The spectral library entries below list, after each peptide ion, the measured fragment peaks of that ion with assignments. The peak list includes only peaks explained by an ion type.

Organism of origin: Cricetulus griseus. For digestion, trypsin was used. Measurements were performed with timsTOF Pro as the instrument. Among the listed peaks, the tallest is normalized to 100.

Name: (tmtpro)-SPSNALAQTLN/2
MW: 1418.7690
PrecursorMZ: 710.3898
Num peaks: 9
392.24 25 b1
457.25 7 y4-H2O
576.33 13 b3
690.37 21 b4
761.41 100 b5
874.49 34 b6
945.54 18 b7
1073.59 8 b8
1269.69 4 b10-H2O
Probability correct: 99%

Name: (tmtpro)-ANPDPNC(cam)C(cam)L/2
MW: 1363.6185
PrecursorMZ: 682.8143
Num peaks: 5
348.26 4 a1
376.25 8 b1
490.30 57 b2
702.37 100 b4
913.47 29 b6
Probability correct: 90%

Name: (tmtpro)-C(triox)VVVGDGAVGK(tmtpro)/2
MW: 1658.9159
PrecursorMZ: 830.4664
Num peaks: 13
451.32 4 y1
456.21 45 b1
508.34 33 y2
527.28 9 a2
555.28 39 b2
607.41 17 y3
626.35 1 a3
654.35 34 b3
735.47 26 y5
850.49 15 y6
907.52 100 y7
1006.58 39 y8
1105.65 4 y9
Probability correct: 90%